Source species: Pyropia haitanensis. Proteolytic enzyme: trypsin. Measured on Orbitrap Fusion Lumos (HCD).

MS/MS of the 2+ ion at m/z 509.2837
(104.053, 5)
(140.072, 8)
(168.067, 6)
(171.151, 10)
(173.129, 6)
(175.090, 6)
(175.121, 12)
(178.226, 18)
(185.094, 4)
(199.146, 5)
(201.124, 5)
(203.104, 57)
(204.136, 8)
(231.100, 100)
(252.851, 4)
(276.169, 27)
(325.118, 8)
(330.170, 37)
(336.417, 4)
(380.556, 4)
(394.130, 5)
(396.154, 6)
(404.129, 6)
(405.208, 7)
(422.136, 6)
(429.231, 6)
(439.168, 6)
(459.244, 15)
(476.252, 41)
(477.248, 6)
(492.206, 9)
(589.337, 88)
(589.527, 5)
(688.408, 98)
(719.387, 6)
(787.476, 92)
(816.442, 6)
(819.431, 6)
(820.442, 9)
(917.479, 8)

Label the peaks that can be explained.
| m/z | ion |
|---|---|
| 175.121 | y1 +R |
| 276.169 | y2 +T |
| 476.252 | y4 +AE |
| 589.337 | y5 +L |
| 688.408 | y6 +V |
| 787.476 | y7 +V |
| 231.100 | b2 +TE |
| 330.170 | b3 +V |
| 203.104 | a2 |
| 171.151 | VV-CO internal |
| 199.146 | VV internal |

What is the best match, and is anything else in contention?
TEVVLAETR, probability 99%